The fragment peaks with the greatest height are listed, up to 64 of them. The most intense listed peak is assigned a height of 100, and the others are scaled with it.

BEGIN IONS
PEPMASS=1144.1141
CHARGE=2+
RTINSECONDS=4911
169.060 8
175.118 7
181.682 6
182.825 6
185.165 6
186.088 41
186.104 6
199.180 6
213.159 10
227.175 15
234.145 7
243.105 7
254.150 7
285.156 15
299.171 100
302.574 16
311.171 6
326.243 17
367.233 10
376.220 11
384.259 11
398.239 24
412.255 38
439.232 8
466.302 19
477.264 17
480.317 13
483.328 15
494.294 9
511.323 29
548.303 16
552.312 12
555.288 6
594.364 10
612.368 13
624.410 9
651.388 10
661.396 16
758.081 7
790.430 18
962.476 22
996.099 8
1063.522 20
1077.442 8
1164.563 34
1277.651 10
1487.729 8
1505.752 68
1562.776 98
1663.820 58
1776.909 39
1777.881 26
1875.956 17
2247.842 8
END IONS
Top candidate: GQLIVLTGPMLTTGDELATAASK 0.99
Modified residues: none; Chemical formula: C99H171N25O34S; Calculated monoisotopic mass: 2286.2141 Da; Precursor mass error: -0.2 ppm; Matched intensity: 75%; Bond coverage: 17 of 22; From protein: NmrA-like domain-containing protein (ASPBRDRAFT_208055, A0A1L9UF33); Residues: 218-240; Measured neutral mass: 2286.214 Da
Annotation:
| m/z | ion |
|---|---|
| 169.06 | b2-NH3 |
| 185.17 | internal IV-CO |
| 186.09 | b2 |
| 199.18 | internal LI-CO |
| 213.16 | internal IV |
| 227.18 | internal LI |
| 234.15 | y2 |
| 299.17 | b3 |
| 326.24 | internal LIV |
| 376.22 | y4 |
| 384.26 | a4 |
| 412.26 | b4 |
| 477.26 | y5 |
| 483.33 | a5 |
| 494.29 | b5-NH3 |
| 511.32 | b5 |
| 548.30 | y6 |
| 624.41 | b6 |
| 661.40 | y7 |
| 790.43 | y8 |
| 962.48 | y10 |
| 1063.52 | y11 |
| 1164.56 | y12 |
| 1277.65 | y13 |
| 1487.73 | y15-H2O |
| 1505.75 | y15 |
| 1562.78 | y16 |
| 1663.82 | y17 |
| 1776.91 | y18 |
| 1875.96 | y19 |

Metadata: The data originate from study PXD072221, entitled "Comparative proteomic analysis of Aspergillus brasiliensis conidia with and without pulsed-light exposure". The origin of the sample is Aspergillus brasiliensis CBS 101740. Experimental condition: strain: CBS 101740; material: conidia; treatment: pulsed light; dose: 1.24 J/cm2. Proteins were proteolysed with trypsin. Recorded on Q Exactive HF.